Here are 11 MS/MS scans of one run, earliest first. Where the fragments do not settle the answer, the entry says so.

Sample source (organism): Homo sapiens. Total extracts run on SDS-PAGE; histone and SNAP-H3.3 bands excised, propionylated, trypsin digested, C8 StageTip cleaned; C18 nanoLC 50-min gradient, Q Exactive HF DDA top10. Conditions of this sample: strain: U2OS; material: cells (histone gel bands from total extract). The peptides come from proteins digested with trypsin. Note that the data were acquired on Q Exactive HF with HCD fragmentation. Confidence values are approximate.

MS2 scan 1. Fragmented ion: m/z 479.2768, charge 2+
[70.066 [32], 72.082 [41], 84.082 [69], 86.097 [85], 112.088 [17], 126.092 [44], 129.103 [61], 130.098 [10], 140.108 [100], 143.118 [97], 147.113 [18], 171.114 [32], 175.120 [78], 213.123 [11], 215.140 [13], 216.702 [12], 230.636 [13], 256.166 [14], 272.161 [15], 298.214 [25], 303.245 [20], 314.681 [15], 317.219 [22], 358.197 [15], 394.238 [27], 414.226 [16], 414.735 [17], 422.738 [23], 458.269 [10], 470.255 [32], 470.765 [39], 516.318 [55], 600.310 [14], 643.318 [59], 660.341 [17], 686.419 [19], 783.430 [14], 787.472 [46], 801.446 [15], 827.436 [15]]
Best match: LK(+56.03)AERER
Estimated probability: 0.60
Other contenders: LIAAERER 0.30
Another sequence also explains some of the peaks.
Precursor neutral mass: 956.539 Da
Interpreted peaks, taking the likeliest candidate:
[70.066 [32] (n/a), 72.082 [41] (n/a), 84.082 [69] (n/a), 86.097 [85] (L/I immonium), 112.088 [17] (R-NH3 immonium), 126.092 [44] (n/a), 129.103 [61] (n/a), 130.098 [10] (n/a), 140.108 [100] (n/a), 143.118 [97] (n/a), 147.113 [18] (n/a), 171.114 [32] (n/a), 175.120 [78] (y1), 213.123 [11] (n/a), 215.140 [13] (n/a), 216.702 [12] (n/a), 230.636 [13] (n/a), 256.166 [14] (n/a), 272.161 [15] (n/a), 298.214 [25] (b2), 303.245 [20] (n/a), 314.681 [15] (n/a), 317.219 [22] (n/a), 358.197 [15] (n/a), 394.238 [27] (n/a), 414.226 [16] (y6-NH3^2), 414.735 [17] (n/a), 422.738 [23] (y6^2), 458.269 [10] (n/a), 470.255 [32] (n/a), 470.765 [39] (p-NH3^2), 516.318 [55] (n/a), 600.310 [14] (n/a), 643.318 [59] (y5-NH3), 660.341 [17] (y5), 686.419 [19] (n/a), 783.430 [14] (n/a), 787.472 [46] (n/a), 801.446 [15] (n/a), 827.436 [15] (y6-NH3)]

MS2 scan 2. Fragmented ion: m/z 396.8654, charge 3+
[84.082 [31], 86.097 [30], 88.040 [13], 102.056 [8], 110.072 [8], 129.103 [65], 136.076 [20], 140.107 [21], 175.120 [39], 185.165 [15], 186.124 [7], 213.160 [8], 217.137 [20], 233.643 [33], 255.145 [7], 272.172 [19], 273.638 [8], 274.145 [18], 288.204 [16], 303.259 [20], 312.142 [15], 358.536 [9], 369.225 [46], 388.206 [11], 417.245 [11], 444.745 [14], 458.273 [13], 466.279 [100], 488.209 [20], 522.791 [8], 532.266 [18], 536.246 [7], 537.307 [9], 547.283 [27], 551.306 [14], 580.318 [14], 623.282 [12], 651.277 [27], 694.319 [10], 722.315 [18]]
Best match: DTRDYAPPPR selected as M+1
Estimated probability: 0.99
Backbone bonds with an ion: 6 of 9; Precursor neutral mass: 1187.574 Da (M+1 peak); Order taken from the database: D1-D4
Interpreted peaks:
[84.082 [31] (n/a), 86.097 [30] (n/a), 88.040 [13] (a1), 102.056 [8] (n/a), 110.072 [8] (n/a), 129.103 [65] (n/a), 136.076 [20] (Y immonium), 140.107 [21] (n/a), 175.120 [39] (y1), 185.165 [15] (n/a), 186.124 [7] (n/a), 213.160 [8] (n/a), 217.137 [20] (n/a), 233.643 [33] (y4^2), 255.145 [7] (y2-NH3), 272.172 [19] (y2), 273.638 [8] (n/a), 274.145 [18] (n/a), 288.204 [16] (n/a), 303.259 [20] (n/a), 312.142 [15] (n/a), 358.536 [9] (n/a), 369.225 [46] (y3), 388.206 [11] (n/a), 417.245 [11] (n/a), 444.745 [14] (n/a), 458.273 [13] (n/a), 466.279 [100] (y4), 488.209 [20] (b4), 522.791 [8] (n/a), 532.266 [18] (n/a), 536.246 [7] (int(TRDY)), 537.307 [9] (n/a), 547.283 [27] (n/a), 551.306 [14] (n/a), 580.318 [14] (n/a), 623.282 [12] (a5), 651.277 [27] (b5), 694.319 [10] (a6), 722.315 [18] (b6)]

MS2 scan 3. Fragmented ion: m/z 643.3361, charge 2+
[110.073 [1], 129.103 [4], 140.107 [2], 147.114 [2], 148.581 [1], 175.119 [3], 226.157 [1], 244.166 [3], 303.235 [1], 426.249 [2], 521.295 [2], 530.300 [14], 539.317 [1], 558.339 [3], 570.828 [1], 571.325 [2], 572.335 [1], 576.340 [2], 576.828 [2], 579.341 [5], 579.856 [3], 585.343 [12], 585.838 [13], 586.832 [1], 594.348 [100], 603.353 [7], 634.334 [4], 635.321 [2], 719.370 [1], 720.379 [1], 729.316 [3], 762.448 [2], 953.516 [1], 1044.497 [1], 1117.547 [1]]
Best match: RLSS(+79.97)LRASTSK
Estimated probability: 0.25
Other contenders: RLS(+79.97)SLRASTSK 0.10
Localization is not certain.
Precursor neutral mass: 1284.658 Da
Interpreted peaks, taking the likeliest candidate:
[110.073 [1] (n/a), 129.103 [4] (y1-H2O), 140.107 [2] (n/a), 147.114 [2] (y1), 148.581 [1] (n/a), 175.119 [3] (n/a), 226.157 [1] (n/a), 244.166 [3] (n/a), 303.235 [1] (n/a), 426.249 [2] (b4-H3PO4), 521.295 [2] (b10-H3PO4^2), 530.300 [14] (n/a), 539.317 [1] (n/a), 558.339 [3] (n/a), 570.828 [1] (n/a), 571.325 [2] (n/a), 572.335 [1] (n/a), 576.340 [2] (n/a), 576.828 [2] (n/a), 579.341 [5] (n/a), 579.856 [3] (n/a), 585.343 [12] (n/a), 585.838 [13] (n/a), 586.832 [1] (n/a), 594.348 [100] (p-H3PO4^2), 603.353 [7] (n/a), 634.334 [4] (p-H2O^2), 635.321 [2] (n/a), 719.370 [1] (n/a), 720.379 [1] (n/a), 729.316 [3] (n/a), 762.448 [2] (y7), 953.516 [1] (n/a), 1044.497 [1] (n/a), 1117.547 [1] (n/a)]

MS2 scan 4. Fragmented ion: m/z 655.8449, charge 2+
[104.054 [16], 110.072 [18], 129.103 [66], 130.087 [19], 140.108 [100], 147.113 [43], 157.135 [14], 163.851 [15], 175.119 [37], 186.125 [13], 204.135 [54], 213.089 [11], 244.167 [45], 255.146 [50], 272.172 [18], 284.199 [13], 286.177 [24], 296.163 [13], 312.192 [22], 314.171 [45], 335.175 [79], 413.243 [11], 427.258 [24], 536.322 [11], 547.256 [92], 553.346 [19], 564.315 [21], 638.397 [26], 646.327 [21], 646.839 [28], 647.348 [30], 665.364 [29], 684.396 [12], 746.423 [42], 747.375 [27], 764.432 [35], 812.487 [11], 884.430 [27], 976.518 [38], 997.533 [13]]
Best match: (+56.03)-KEIHTVPDMGK
Estimated probability: 0.60
Other contenders: K(+56.03)EIHTVPDMGK 0.30
Localization is not certain.
Precursor neutral mass: 1309.675 Da
Interpreted peaks, taking the likeliest candidate:
[104.054 [16] (M immonium), 110.072 [18] (H immonium), 129.103 [66] (y1-H2O), 130.087 [19] (y1-NH3), 140.108 [100] (n/a), 147.113 [43] (y1), 157.135 [14] (a1), 163.851 [15] (n/a), 175.119 [37] (n/a), 186.125 [13] (y2-H2O), 204.135 [54] (y2), 213.089 [11] (int(PD)), 244.167 [45] (n/a), 255.146 [50] (n/a), 272.172 [18] (n/a), 284.199 [13] (n/a), 286.177 [24] (a2), 296.163 [13] (b2-H2O), 312.192 [22] (n/a), 314.171 [45] (b2), 335.175 [79] (y3), 413.243 [11] (n/a), 427.258 [24] (b3), 536.322 [11] (a4), 547.256 [92] (y5), 553.346 [19] (n/a), 564.315 [21] (b4), 638.397 [26] (n/a), 646.327 [21] (y6), 646.839 [28] (p-H2O^2), 647.348 [30] (b5-H2O), 665.364 [29] (b5), 684.396 [12] (n/a), 746.423 [42] (b6-H2O), 747.375 [27] (y7), 764.432 [35] (b6), 812.487 [11] (n/a), 884.430 [27] (y8), 976.518 [38] (b8), 997.533 [13] (n/a)]

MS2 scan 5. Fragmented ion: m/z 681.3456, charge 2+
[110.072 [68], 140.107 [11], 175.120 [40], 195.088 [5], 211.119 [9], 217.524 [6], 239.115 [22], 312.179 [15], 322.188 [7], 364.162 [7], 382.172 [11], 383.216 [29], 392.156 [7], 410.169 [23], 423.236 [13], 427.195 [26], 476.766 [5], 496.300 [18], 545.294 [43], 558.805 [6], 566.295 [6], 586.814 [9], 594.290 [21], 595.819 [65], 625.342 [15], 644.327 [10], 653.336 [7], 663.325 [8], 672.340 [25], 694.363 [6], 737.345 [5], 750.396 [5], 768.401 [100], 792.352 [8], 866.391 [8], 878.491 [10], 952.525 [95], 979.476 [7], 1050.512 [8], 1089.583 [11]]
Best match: no peptide assigned
Precursor neutral mass: 1360.677 Da

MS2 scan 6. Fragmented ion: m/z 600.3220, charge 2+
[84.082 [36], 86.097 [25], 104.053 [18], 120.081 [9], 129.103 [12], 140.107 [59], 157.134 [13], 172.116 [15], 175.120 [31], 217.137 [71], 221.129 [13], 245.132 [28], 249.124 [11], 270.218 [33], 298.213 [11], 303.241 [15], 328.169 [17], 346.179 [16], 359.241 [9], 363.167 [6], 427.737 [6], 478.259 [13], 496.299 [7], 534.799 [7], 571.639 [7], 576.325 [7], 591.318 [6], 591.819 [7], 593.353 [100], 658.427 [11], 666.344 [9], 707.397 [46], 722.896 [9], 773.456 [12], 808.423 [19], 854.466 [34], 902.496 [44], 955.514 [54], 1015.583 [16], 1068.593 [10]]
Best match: MLTFNPHK(+56.03)R
Estimated probability: 0.90
Backbone bonds with an ion: 8 of 8; Precursor neutral mass: 1198.629 Da; Order taken from the database: none
Interpreted peaks:
[84.082 [36] (n/a), 86.097 [25] (L/I immonium), 104.053 [18] (M immonium), 120.081 [9] (F immonium), 129.103 [12] (n/a), 140.107 [59] (n/a), 157.134 [13] (n/a), 172.116 [15] (n/a), 175.120 [31] (y1), 217.137 [71] (a2), 221.129 [13] (int(TF-CO)), 245.132 [28] (b2), 249.124 [11] (int(TF)), 270.218 [33] (n/a), 298.213 [11] (n/a), 303.241 [15] (n/a), 328.169 [17] (b3-H2O), 346.179 [16] (b3), 359.241 [9] (y2), 363.167 [6] (int(TFN)), 427.737 [6] (y6^2), 478.259 [13] (y7^2), 496.299 [7] (y3), 534.799 [7] (y8^2), 571.639 [7] (n/a), 576.325 [7] (y4-NH3), 591.318 [6] (p-H2O^2), 591.819 [7] (p-H2O^2 isotope), 593.353 [100] (y4), 658.427 [11] (n/a), 666.344 [9] (n/a), 707.397 [46] (y5), 722.896 [9] (n/a), 773.456 [12] (n/a), 808.423 [19] (n/a), 854.466 [34] (y6), 902.496 [44] (n/a), 955.514 [54] (y7), 1015.583 [16] (n/a), 1068.593 [10] (y8)]

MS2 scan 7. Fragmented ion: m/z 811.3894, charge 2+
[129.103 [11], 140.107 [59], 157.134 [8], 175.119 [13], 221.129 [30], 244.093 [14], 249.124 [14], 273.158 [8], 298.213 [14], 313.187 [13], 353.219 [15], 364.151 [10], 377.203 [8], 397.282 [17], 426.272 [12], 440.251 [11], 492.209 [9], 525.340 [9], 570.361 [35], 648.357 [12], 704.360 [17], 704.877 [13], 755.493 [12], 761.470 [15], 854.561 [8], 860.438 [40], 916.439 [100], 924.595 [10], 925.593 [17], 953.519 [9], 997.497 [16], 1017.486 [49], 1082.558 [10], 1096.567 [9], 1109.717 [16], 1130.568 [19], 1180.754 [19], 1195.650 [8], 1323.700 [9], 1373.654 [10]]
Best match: TFDQLTPDESK(+56.03)ER
Estimated probability: 0.90
Backbone bonds with an ion: 7 of 12; Precursor neutral mass: 1620.764 Da; Order taken from the database: T1-F2, P7-D8, E9-E12
Interpreted peaks:
[129.103 [11] (n/a), 140.107 [59] (n/a), 157.134 [8] (n/a), 175.119 [13] (y1), 221.129 [30] (a2), 244.093 [14] (n/a), 249.124 [14] (b2), 273.158 [8] (n/a), 298.213 [14] (n/a), 313.187 [13] (n/a), 353.219 [15] (n/a), 364.151 [10] (b3), 377.203 [8] (n/a), 397.282 [17] (n/a), 426.272 [12] (n/a), 440.251 [11] (int(QLTP)), 492.209 [9] (b4), 525.340 [9] (n/a), 570.361 [35] (n/a), 648.357 [12] (n/a), 704.360 [17] (y5), 704.877 [13] (n/a), 755.493 [12] (n/a), 761.470 [15] (n/a), 854.561 [8] (n/a), 860.438 [40] (n/a), 916.439 [100] (y7), 924.595 [10] (n/a), 925.593 [17] (n/a), 953.519 [9] (n/a), 997.497 [16] (n/a), 1017.486 [49] (y8), 1082.558 [10] (n/a), 1096.567 [9] (n/a), 1109.717 [16] (n/a), 1130.568 [19] (y9), 1180.754 [19] (n/a), 1195.650 [8] (n/a), 1323.700 [9] (n/a), 1373.654 [10] (y11)]

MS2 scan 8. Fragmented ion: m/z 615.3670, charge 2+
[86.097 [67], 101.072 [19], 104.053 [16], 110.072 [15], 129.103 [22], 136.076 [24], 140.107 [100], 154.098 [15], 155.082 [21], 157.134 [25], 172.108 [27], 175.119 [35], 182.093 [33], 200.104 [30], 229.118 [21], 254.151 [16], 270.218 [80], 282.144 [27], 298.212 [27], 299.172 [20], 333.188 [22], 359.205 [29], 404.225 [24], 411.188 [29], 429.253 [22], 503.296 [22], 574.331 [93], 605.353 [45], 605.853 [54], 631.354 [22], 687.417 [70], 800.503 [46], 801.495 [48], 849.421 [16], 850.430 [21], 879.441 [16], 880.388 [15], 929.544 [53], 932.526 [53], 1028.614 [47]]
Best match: unknown
Precursor neutral mass: 1228.719 Da

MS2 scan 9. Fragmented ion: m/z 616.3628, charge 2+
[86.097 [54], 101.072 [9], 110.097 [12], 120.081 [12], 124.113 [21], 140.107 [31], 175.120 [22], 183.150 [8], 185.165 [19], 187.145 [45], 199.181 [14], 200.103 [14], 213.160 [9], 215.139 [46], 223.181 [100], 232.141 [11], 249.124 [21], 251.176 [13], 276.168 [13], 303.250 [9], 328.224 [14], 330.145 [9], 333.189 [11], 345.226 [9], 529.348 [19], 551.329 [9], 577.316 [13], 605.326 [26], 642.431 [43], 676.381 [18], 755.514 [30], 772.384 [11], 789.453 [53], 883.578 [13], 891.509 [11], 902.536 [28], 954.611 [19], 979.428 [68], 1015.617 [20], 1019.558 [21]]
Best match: EFAQIIK(+56.03)IGR selected as M+1
Estimated probability: 0.90
Backbone bonds with an ion: 8 of 9; Precursor neutral mass: 1230.711 Da (M+1 peak); Order taken from the database: E1-F2
Interpreted peaks:
[86.097 [54] (L/I immonium), 101.072 [9] (Q immonium), 110.097 [12] (n/a), 120.081 [12] (F immonium), 124.113 [21] (n/a), 140.107 [31] (n/a), 175.120 [22] (y1), 183.150 [8] (n/a), 185.165 [19] (n/a), 187.145 [45] (n/a), 199.181 [14] (n/a), 200.103 [14] (n/a), 213.160 [9] (n/a), 215.139 [46] (n/a), 223.181 [100] (n/a), 232.141 [11] (y2), 249.124 [21] (a2), 251.176 [13] (n/a), 276.168 [13] (n/a), 303.250 [9] (n/a), 328.224 [14] (n/a), 330.145 [9] (b3-H2O), 333.189 [11] (n/a), 345.226 [9] (y3), 529.348 [19] (y4), 551.329 [9] (n/a), 577.316 [13] (n/a), 605.326 [26] (n/a), 642.431 [43] (y5), 676.381 [18] (n/a), 755.514 [30] (y6), 772.384 [11] (n/a), 789.453 [53] (n/a), 883.578 [13] (y7), 891.509 [11] (n/a), 902.536 [28] (n/a), 954.611 [19] (y8), 979.428 [68] (n/a), 1015.617 [20] (n/a), 1019.558 [21] (n/a)]

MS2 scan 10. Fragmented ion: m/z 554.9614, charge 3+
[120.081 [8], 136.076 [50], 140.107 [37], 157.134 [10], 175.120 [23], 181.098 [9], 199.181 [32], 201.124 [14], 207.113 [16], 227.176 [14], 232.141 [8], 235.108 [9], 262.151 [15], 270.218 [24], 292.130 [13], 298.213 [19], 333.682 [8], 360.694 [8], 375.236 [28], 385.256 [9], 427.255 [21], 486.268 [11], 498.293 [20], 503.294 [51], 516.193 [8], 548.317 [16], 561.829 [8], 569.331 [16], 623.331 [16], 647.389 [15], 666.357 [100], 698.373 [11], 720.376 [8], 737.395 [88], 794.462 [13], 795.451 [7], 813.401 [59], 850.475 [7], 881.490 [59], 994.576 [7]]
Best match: K(+56.03)LEAAEDIAYQLSR
Estimated probability: 0.70
Other contenders: (+56.03)-KLEAAEDIAYQLSR 0.15
Localization is not certain.
Precursor neutral mass: 1661.862 Da
Interpreted peaks, taking the likeliest candidate:
[120.081 [8] (n/a), 136.076 [50] (Y immonium), 140.107 [37] (n/a), 157.134 [10] (a1), 175.120 [23] (y1), 181.098 [9] (n/a), 199.181 [32] (n/a), 201.124 [14] (int(LS)), 207.113 [16] (int(AY-CO)), 227.176 [14] (n/a), 232.141 [8] (n/a), 235.108 [9] (int(AY)), 262.151 [15] (y2), 270.218 [24] (a2), 292.130 [13] (int(YQ)), 298.213 [19] (b2), 333.682 [8] (y5^2), 360.694 [8] (n/a), 375.236 [28] (y3), 385.256 [9] (n/a), 427.255 [21] (b3), 486.268 [11] (y4-NH3), 498.293 [20] (b4), 503.294 [51] (y4), 516.193 [8] (n/a), 548.317 [16] (n/a), 561.829 [8] (n/a), 569.331 [16] (b5), 623.331 [16] (n/a), 647.389 [15] (n/a), 666.357 [100] (y5), 698.373 [11] (b6), 720.376 [8] (n/a), 737.395 [88] (y6), 794.462 [13] (n/a), 795.451 [7] (n/a), 813.401 [59] (b7), 850.475 [7] (y7), 881.490 [59] (n/a), 994.576 [7] (n/a)]

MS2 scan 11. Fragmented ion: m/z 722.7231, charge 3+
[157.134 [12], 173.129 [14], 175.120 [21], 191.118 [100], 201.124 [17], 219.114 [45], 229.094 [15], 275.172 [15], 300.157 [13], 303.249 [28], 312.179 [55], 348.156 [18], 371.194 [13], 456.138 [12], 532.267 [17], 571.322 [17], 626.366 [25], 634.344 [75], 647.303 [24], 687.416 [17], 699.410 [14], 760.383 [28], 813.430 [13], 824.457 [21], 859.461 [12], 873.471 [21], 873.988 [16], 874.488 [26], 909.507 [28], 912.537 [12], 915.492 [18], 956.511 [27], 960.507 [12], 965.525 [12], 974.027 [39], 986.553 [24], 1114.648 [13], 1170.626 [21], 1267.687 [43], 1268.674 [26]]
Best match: AFEAVDK(+56.03)AYKLLLDQEQK selected as M+1
Estimated probability: 0.85
Backbone bonds with an ion: 10 of 17; Precursor neutral mass: 2165.147 Da (M+1 peak); Order taken from the database: A1-F2, D6-Y9, D14-E16, Q17-K18
Interpreted peaks:
[157.134 [12] (n/a), 173.129 [14] (n/a), 175.120 [21] (n/a), 191.118 [100] (a2), 201.124 [17] (n/a), 219.114 [45] (b2), 229.094 [15] (n/a), 275.172 [15] (y2), 300.157 [13] (int(DK(+56.03))), 303.249 [28] (n/a), 312.179 [55] (n/a), 348.156 [18] (b3), 371.194 [13] (int(DK(+56.03)A)), 456.138 [12] (n/a), 532.267 [17] (n/a), 571.322 [17] (n/a), 626.366 [25] (n/a), 634.344 [75] (n/a), 647.303 [24] (y5), 687.416 [17] (n/a), 699.410 [14] (n/a), 760.383 [28] (y6), 813.430 [13] (n/a), 824.457 [21] (y13^2), 859.461 [12] (n/a), 873.471 [21] (y7), 873.988 [16] (y14^2), 874.488 [26] (y14^2 isotope), 909.507 [28] (y15^2), 912.537 [12] (n/a), 915.492 [18] (n/a), 956.511 [27] (n/a), 960.507 [12] (n/a), 965.525 [12] (n/a), 974.027 [39] (y16^2), 986.553 [24] (y8), 1114.648 [13] (y9), 1170.626 [21] (n/a), 1267.687 [43] (n/a), 1268.674 [26] (n/a)]